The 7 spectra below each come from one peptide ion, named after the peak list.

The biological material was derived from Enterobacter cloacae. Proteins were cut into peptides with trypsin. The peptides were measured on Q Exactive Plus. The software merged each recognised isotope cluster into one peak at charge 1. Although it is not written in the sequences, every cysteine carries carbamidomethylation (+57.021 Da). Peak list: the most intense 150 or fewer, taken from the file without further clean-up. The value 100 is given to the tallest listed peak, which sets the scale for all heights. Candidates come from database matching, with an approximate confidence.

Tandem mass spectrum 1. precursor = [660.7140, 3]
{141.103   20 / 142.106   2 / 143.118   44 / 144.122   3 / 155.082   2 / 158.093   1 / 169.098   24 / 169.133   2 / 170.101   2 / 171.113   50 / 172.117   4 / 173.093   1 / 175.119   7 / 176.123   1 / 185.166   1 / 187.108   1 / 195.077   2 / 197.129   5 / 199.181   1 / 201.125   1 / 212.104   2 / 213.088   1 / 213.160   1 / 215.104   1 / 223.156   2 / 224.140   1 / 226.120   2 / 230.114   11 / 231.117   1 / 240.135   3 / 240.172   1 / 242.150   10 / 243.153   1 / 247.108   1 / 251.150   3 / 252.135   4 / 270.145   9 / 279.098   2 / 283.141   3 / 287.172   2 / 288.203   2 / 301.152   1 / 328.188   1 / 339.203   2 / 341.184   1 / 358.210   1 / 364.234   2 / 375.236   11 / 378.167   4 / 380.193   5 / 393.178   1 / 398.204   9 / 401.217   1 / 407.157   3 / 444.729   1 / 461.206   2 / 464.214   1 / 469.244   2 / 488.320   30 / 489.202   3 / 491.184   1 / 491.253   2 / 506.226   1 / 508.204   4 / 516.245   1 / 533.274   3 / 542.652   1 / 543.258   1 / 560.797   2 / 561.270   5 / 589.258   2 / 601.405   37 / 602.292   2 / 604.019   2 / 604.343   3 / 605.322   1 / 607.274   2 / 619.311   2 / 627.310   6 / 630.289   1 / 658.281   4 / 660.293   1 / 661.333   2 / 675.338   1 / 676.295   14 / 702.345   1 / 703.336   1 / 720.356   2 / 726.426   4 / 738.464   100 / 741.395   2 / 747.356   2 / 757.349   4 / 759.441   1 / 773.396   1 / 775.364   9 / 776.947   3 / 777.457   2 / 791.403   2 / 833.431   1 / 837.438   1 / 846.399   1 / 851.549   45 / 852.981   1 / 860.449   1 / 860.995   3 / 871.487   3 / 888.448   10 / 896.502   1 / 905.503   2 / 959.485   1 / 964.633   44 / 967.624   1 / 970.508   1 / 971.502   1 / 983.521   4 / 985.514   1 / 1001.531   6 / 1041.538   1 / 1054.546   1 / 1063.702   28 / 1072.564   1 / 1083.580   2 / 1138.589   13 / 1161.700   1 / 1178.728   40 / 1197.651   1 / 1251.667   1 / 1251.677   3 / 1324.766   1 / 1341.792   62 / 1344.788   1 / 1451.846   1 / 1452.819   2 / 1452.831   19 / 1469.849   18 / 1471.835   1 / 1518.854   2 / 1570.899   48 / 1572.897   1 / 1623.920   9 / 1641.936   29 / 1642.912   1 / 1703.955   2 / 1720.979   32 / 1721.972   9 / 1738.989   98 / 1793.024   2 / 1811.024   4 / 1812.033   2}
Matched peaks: 175.119 [y1 +R], 288.203 [y2 +L], 375.236 [y3 +S], 488.320 [y4 +L], 601.405 [y5 +I], 738.464 [y6 +H], 851.549 [y7 +I], 964.633 [y8 +L], 1063.702 [y9 +V], 1178.728 [y10 +D], 1341.792 [y11 +Y], 1469.849 [y12 +Q], 1570.899 [y13 +T], 1641.936 [y14 +A], 1738.989 [y15 +P], 171.113 [b2 +GL], 242.150 [b3 +A], 339.203 [b4 +P], 158.093 [y1-NH3], 358.210 [y3-NH3], 1161.700 [y10-NH3], 1324.766 [y11-NH3], 1451.846 [y12-H2O], 1452.819 [y12-NH3], 726.426 [y12-H2O²⁺], 776.947 [y13-H2O²⁺], 1623.920 [y14-H2O], 1720.979 [y15-H2O], 860.995 [y15-H2O²⁺], 224.140 [b3-H2O], 143.118 [a2], 141.103 [int(AP-CO)], 155.082 [int(AT-H2O)], 169.098 [int(AP)], 173.093 [int(AT)], 185.166 [int(VL-CO)], 187.108 [int(DV-CO)], 201.125 [int(LS)], 212.104 [int(TQ-H2O)], 213.160 [int(VL)], 215.104 [int(DV)], 223.156 [int(IH-CO)], 230.114 [int(TQ)], 240.135 [int(APA)], 251.150 [int(IH)], 252.135 [int(PAT-H2O)], 270.145 [int(PAT)], 279.098 [int(YD)], 283.141 [int(ATQ-H2O)], 301.152 [int(ATQ)], 328.188 [int(DVL)], 341.184 [int(APAT)], 364.234 [int(LIH)], 378.167 [int(YDV)], 393.178 [int(TQY)], 398.204 [int(PATQ)], 407.157 [int(QYD)], 464.214 [int(ATQY)], 491.253 [int(YDVL)], 506.226 [int(QYDV)], 508.204 [int(TQYD)], 561.270 [int(PATQY)], 676.295 [int(PATQYD)], 142.106 [int(AP-CO) isotope], 144.122 [a2 isotope], 170.101 [int(AP) isotope], 172.117 [b2 isotope], 176.123 [y1 isotope], 231.117 [int(TQ) isotope], 243.153 [b3 isotope], 1721.972 [y15-H2O isotope]
Peptide call: GLAPATQYDVLIHILSLR (0.99)
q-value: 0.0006

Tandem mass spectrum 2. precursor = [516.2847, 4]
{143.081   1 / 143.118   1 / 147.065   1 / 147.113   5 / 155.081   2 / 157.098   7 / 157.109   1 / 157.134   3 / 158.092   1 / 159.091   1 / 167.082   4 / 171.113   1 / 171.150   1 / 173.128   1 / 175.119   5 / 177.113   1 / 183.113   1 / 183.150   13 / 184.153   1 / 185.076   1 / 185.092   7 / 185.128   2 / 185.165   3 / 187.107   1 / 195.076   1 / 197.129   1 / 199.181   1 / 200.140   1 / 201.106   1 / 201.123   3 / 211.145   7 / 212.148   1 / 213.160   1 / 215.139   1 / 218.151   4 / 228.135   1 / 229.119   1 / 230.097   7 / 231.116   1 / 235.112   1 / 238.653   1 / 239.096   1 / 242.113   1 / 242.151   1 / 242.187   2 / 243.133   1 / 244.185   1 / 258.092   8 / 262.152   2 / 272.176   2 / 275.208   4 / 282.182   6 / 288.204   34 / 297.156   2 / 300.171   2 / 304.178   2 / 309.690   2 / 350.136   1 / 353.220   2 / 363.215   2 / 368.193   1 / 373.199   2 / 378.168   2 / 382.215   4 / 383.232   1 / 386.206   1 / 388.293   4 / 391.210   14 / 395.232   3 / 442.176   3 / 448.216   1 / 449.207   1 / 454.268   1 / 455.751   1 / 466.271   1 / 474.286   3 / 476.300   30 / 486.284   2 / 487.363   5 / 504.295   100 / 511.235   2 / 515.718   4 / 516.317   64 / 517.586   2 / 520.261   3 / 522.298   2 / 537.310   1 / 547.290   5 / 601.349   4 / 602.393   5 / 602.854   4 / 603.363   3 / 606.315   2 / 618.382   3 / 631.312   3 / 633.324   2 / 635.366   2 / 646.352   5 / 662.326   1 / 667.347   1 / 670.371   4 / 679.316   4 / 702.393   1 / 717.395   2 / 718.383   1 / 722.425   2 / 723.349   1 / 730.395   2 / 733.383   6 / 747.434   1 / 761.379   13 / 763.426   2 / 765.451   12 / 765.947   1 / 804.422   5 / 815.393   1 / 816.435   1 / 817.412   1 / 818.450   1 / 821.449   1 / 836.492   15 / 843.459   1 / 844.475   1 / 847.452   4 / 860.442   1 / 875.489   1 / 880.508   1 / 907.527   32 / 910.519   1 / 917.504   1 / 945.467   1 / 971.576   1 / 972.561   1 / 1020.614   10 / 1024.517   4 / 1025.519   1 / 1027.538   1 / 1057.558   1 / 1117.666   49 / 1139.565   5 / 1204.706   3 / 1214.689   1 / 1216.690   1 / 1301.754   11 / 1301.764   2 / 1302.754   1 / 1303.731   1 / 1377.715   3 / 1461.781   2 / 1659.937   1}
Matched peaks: 147.113 [y1 +K], 275.208 [y2 +K], 388.293 [y3 +L], 487.363 [y4 +V], 244.185 [y4²⁺], 602.393 [y5 +D], 765.451 [y6 +Y], 383.232 [y6²⁺], 836.492 [y7 +A], 907.527 [y8 +A], 454.268 [y8²⁺], 1020.614 [y9 +L], 1117.666 [y10 +P], 1204.706 [y11 +S], 602.854 [y11²⁺], 1301.754 [y12 +P], 1461.781 [y13 +C], 304.178 [b2 +RF], 391.210 [b3 +S], 504.295 [b4 +L], 601.349 [b5 +P], 761.379 [b6 +C], 945.467 [b8 +PS], 373.199 [b3-H2O], 486.284 [b4-H2O], 1024.517 [b9-H2O], 363.215 [a3], 476.300 [a4], 733.383 [a6], 143.081 [int(AA)], 157.098 [int(PS-CO)], 157.134 [int(LA-CO)], 167.082 [int(PS-H2O)], 173.128 [int(SL-CO)], 183.113 [int(SL-H2O)], 183.150 [int(LP-CO)], 185.092 [int(PS)], 185.128 [int(LA)], 185.165 [int(VL-CO)], 201.123 [int(SL)], 211.145 [int(LP)], 213.160 [int(VL)], 230.097 [int(PC-CO)], 242.187 [int(LK)], 258.092 [int(PC)], 282.182 [int(PLA)], 350.136 [int(AYD)], 353.220 [int(PLAA)], 378.168 [int(YDV)], 395.232 [int(PSPL)], 442.176 [int(PCPS)], 449.207 [int(AYDV)], 466.271 [int(PSPLA)], 631.312 [int(PLAAYD)], 184.153 [int(LP-CO) isotope], 212.148 [int(LP) isotope], 1025.519 [b9-H2O isotope], 1302.754 [y12 isotope]
Peptide call: RFSLPCPSPLAAYDVLKK (0.99)
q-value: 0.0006

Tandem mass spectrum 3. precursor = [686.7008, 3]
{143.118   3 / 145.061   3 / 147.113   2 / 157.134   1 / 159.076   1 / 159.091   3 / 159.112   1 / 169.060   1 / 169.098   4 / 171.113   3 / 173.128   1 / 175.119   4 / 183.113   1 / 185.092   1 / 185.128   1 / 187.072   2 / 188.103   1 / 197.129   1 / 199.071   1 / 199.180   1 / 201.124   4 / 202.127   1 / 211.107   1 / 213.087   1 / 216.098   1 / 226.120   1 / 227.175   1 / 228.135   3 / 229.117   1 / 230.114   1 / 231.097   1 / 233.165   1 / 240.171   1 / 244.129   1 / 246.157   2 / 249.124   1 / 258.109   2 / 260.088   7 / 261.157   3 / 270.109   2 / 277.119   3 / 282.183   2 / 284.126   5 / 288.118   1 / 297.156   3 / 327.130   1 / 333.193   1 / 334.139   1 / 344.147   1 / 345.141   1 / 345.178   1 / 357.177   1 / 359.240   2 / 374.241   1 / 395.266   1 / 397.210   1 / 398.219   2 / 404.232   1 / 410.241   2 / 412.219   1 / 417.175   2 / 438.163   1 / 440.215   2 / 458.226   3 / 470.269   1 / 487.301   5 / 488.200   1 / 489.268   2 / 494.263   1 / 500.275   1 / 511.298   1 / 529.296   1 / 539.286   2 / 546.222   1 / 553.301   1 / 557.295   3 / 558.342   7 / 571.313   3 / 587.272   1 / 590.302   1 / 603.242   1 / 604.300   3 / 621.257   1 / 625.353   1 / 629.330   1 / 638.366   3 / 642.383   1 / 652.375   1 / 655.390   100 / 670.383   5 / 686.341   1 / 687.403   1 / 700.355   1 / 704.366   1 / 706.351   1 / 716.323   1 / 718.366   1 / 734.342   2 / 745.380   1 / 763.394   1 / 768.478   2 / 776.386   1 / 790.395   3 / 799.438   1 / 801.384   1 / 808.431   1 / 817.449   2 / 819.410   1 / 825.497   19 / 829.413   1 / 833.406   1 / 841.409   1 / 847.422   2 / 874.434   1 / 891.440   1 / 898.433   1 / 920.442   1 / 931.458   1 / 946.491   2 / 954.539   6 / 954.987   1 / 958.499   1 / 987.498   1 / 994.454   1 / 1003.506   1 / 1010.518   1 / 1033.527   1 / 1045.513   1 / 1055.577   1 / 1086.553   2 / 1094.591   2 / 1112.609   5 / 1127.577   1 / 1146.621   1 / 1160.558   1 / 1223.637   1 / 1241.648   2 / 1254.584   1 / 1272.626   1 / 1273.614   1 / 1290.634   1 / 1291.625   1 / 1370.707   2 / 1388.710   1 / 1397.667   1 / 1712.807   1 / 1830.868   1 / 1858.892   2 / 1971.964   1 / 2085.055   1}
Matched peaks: 175.119 [y1 +R], 246.157 [y2 +A], 359.240 [y3 +I], 487.301 [y4 +Q], 558.342 [y5 +A], 655.390 [y6 +P], 768.478 [y7 +L], 825.497 [y8 +G], 954.539 [y9 +E], 1112.609 [y11 +GT], 1241.648 [y12 +E], 1388.710 [y13 +F], 171.113 [b2 +VA], 228.135 [b3 +G], 357.177 [b4 +E], 557.295 [b6 +SL], 670.383 [b7 +I], 817.449 [b8 +F], 946.491 [b9 +E], 1003.506 [b10 +G], 1290.634 [b13 +TEG], 470.269 [y4-NH3], 638.366 [y6-NH3], 1094.591 [y11-H2O], 1223.637 [y12-H2O], 1370.707 [y13-H2O], 539.286 [b6-H2O], 652.375 [b7-H2O], 799.438 [b8-H2O], 1086.553 [b11-H2O], 143.118 [a2], 529.296 [a6], 642.383 [a7], 157.134 [int(IA-CO)], 159.076 [int(GT)], 169.060 [int(GE-H2O)], 169.098 [int(PA)], 173.128 [int(SL-CO)], 183.113 [int(SL-H2O)], 185.128 [int(IA)], 187.072 [int(GE)], 199.180 [int(LI-CO)], 201.124 [int(SL)], 213.087 [int(TE-H2O)], 227.175 [int(LI)], 231.097 [int(TE)], 249.124 [int(FE-CO)], 258.109 [int(AGE)], 270.109 [int(EGT-H2O)], 277.119 [int(FE)], 282.183 [int(LPA)], 288.118 [int(EGT)], 297.156 [int(PAQ)], 334.139 [int(FEG)], 345.141 [int(AGES)], 397.210 [int(EGLP)], 410.241 [int(LPAQ)], 202.127 [int(SL) isotope]
Peptide call: VAGESLIFEGTEGLPAQIAR (0.99)
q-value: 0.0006
Species: Enterobacter cloacae

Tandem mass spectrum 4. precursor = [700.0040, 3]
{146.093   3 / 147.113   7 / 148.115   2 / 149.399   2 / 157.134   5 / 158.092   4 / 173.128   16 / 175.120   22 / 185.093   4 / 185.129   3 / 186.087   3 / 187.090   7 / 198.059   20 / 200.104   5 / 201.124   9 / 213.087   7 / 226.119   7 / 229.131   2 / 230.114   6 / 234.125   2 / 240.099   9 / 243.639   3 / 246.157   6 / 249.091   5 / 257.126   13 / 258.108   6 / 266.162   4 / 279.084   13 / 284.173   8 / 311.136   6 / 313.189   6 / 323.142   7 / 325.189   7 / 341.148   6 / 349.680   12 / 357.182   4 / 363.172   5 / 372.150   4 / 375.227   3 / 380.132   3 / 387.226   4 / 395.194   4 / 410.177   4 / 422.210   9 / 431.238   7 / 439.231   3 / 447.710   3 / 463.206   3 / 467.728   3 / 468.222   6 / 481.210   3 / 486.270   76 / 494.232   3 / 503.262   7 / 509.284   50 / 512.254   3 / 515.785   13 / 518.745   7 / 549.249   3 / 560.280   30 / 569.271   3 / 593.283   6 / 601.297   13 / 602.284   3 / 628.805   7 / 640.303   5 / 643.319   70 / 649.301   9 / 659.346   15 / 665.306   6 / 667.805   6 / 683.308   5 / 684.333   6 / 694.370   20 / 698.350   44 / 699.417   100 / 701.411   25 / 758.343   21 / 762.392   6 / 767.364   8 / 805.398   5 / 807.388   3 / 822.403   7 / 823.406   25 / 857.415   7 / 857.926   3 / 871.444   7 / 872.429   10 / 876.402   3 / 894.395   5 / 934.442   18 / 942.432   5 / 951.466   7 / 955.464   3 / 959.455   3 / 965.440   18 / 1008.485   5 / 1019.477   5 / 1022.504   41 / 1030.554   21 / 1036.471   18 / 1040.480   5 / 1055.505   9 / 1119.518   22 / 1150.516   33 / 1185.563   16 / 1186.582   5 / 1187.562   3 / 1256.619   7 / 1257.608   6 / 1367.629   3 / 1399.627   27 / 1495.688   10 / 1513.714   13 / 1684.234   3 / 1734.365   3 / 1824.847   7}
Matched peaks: 147.113 [y1 +K], 284.173 [y2 +H], 509.284 [y4 +PQ], 694.370 [y6 +GQ], 823.406 [y7 +E], 951.466 [y8 +Q], 1022.504 [y9 +A], 1185.563 [y10 +Y], 593.283 [y10²⁺], 628.805 [y11²⁺ +A], 1513.714 [y13 +EQ], 857.415 [y15²⁺ +TV], 257.126 [b3 +GAQ], 266.162 [y2-H2O], 805.398 [y7-H2O], 934.442 [y8-NH3], 467.728 [y8-NH3²⁺], 1367.629 [y12-NH3], 1495.688 [y13-H2O], 1824.847 [y16-NH3], 240.099 [b3-NH3], 468.222 [b5-H2O], 229.131 [a3], 148.115 [y1 isotope]
Peptide call: GAQQTVEQAYAQEGQPQHK (0.99)
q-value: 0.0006
Species: Enterobacter cloacae

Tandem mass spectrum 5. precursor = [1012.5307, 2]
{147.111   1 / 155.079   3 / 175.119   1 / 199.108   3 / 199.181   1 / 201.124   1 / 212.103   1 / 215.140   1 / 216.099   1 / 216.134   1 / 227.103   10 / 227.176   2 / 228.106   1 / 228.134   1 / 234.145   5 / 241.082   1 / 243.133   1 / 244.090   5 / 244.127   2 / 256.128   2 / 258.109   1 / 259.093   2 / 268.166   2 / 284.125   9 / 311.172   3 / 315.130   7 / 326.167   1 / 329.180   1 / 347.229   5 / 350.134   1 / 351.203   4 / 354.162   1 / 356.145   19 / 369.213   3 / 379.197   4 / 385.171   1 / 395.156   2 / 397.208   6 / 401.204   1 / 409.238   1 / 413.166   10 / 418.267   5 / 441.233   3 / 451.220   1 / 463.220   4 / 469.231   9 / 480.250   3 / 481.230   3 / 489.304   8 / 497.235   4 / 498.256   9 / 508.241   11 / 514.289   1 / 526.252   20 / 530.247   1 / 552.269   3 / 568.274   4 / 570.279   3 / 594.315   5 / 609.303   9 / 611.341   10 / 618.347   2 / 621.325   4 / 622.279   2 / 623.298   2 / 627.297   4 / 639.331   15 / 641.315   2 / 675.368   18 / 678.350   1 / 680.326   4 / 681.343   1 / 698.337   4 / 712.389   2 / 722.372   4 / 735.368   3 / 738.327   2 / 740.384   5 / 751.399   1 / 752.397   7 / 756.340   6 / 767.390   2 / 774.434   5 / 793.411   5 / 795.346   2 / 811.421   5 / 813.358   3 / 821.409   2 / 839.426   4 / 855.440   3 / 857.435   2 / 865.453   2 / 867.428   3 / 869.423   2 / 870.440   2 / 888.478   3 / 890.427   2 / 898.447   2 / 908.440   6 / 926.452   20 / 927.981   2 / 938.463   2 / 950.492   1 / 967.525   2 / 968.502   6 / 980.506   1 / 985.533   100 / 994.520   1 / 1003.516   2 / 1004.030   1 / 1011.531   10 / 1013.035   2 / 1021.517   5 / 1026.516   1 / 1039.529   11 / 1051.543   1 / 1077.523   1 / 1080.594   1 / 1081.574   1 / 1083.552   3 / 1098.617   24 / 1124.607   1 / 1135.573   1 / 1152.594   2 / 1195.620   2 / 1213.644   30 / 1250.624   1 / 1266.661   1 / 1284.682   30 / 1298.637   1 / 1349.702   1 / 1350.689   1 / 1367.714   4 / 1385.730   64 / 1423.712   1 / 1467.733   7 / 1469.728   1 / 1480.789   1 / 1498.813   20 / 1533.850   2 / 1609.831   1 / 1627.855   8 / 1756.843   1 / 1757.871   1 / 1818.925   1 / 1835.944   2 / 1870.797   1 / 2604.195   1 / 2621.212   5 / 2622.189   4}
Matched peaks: 147.111 [y1 +K], 234.145 [y2 +S], 347.229 [y3 +L], 418.267 [y4 +A], 489.304 [y5 +A], 618.347 [y6 +E], 675.368 [y7 +G], 774.434 [y8 +V], 888.478 [y9 +N], 985.533 [y10 +P], 1098.617 [y11 +I], 1213.644 [y12 +D], 1284.682 [y13 +A], 1385.730 [y14 +T], 1498.813 [y15 +I], 1627.855 [y16 +E], 268.166 [b3 +LGP], 397.208 [b4 +E], 526.252 [b5 +E], 639.331 [b6 +I], 740.384 [b7 +T], 811.421 [b8 +A], 926.452 [b9 +D], 1039.529 [b10 +I], 1250.624 [b12 +PN], 1349.702 [b13 +V], 216.134 [y2-H2O], 967.525 [y10-H2O], 968.502 [y10-NH3], 1266.661 [y13-H2O], 1367.714 [y14-H2O], 870.440 [y17-NH3²⁺], 1835.944 [y18-H2O], 379.197 [b4-H2O], 508.241 [b5-H2O], 621.325 [b6-H2O], 722.372 [b7-H2O], 793.411 [b8-H2O], 908.440 [b9-H2O], 1021.517 [b10-H2O], 369.213 [a4], 498.256 [a5], 611.341 [a6], 712.389 [a7], 898.447 [a9], 1011.531 [a10], 199.108 [int(PE-CO)], 201.124 [int(LS)], 212.103 [int(PN)], 215.140 [int(IT)], 227.103 [int(PE)], 241.082 [int(EE-H2O)], 243.133 [int(EI)], 258.109 [int(GEA)], 259.093 [int(EE)], 284.125 [int(GPE)], 311.172 [int(PNV)], 356.145 [int(PEE)], 401.204 [int(ITAD)], 413.166 [int(GPEE)], 469.231 [int(PEEI)], 497.235 [int(PNVGE)], 568.274 [int(PNVGEA)], 570.279 [int(PEEIT)], 641.315 [int(PEEITA)], 228.106 [int(PE) isotope]
Peptide call: LGPEEITADIPNVGEAALSK (0.99)
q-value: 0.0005

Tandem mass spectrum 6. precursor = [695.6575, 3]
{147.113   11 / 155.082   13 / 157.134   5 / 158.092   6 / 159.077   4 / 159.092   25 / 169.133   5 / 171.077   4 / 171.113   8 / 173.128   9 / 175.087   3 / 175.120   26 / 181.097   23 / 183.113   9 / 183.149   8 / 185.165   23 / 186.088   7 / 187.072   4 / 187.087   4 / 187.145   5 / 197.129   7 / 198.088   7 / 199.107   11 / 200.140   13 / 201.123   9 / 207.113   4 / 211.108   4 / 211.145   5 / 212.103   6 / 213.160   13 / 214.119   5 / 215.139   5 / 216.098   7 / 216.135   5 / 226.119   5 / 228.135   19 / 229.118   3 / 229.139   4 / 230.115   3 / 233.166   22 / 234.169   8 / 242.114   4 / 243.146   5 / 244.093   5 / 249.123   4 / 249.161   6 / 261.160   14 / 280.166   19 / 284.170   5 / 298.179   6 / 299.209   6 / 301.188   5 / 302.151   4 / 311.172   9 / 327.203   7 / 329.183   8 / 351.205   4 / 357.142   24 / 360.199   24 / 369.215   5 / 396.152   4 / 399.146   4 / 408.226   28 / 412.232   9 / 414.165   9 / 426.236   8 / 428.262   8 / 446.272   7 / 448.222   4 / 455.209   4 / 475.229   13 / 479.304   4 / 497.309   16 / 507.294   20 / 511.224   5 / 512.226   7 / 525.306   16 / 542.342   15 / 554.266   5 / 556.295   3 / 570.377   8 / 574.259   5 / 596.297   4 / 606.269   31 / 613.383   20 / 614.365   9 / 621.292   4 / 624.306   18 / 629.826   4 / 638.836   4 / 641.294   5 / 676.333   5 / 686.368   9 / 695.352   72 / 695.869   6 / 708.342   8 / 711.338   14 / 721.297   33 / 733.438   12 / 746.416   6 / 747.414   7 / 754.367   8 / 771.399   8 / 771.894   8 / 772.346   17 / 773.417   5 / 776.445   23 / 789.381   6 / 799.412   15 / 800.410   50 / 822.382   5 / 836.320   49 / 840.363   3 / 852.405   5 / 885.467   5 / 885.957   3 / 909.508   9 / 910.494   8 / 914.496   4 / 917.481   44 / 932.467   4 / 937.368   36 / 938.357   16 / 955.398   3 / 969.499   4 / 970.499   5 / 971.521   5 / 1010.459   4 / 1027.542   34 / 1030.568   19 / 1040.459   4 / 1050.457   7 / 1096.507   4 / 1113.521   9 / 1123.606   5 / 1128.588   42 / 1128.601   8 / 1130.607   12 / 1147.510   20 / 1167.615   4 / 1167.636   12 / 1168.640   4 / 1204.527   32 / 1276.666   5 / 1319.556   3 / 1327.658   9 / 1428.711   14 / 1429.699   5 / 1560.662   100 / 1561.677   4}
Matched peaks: 175.120 [y1 +R], 360.199 [y3 +AN], 475.229 [y4 +D], 606.269 [y5 +M], 721.297 [y6 +D], 836.320 [y7 +D], 937.368 [y8 +T], 1050.457 [y9 +L], 1147.510 [y10 +P], 574.259 [y10²⁺], 1204.527 [y11 +G], 1319.556 [y12 +D], 1560.662 [y15 +PGS], 228.135 [b3 +AGV], 426.236 [b5 +PT], 525.306 [b6 +V], 158.092 [y1-NH3], 408.226 [b5-H2O], 507.294 [b6-H2O], 200.140 [a3], 497.309 [a6], 242.114 [int(PGS)], 280.166 [int(VPT-H2O)], 298.179 [int(VPT)], 357.142 [int(PGSD)], 369.215 [int(GPLT)], 414.165 [int(PGSDG)], 229.139 [b3 isotope], 1561.677 [y15 isotope]
Peptide call: AGVPTVPGSDGPLTDDMDANR (0.99)
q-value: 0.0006

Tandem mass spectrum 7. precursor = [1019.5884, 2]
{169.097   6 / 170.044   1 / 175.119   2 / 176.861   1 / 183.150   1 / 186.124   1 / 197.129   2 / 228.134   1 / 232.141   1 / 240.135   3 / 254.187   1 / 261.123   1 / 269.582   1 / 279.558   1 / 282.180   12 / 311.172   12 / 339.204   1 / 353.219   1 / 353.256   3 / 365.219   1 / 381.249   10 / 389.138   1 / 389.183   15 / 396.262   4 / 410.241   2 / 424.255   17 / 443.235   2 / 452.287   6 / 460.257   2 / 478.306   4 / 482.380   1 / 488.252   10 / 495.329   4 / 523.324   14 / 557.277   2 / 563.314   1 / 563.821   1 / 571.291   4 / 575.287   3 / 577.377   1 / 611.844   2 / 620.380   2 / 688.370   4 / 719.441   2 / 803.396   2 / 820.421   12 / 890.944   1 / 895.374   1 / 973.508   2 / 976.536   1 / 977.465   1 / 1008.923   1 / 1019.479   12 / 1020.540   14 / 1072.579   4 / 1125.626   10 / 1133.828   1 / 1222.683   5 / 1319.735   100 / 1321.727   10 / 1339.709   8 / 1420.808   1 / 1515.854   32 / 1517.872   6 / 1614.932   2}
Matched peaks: 1125.626 [y11], 563.314 [y11²⁺], 1222.683 [y12 +P], 611.844 [y12²⁺], 1319.735 [y13 +P], 1515.854 [y15 +PV], 1614.932 [y16 +V], 240.135 [b3 +AAP], 311.172 [b4 +A], 424.255 [b5 +I], 523.324 [b6 +V], 620.380 [b7 +P], 719.441 [b8 +V], 1420.808 [b15], 396.262 [a5], 495.329 [a6], 169.097 [int(AP)], 197.129 [int(VP)], 282.180 [int(PAI)], 353.219 [int(APAI)], 381.249 [int(PAIV)], 460.257 [int(PPPPA)], 478.306 [int(PAIVP)]
Peptide call: AAPAIVPVPPPPAQNVTAVTK (0.90)
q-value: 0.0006
Species: Enterobacter cloacae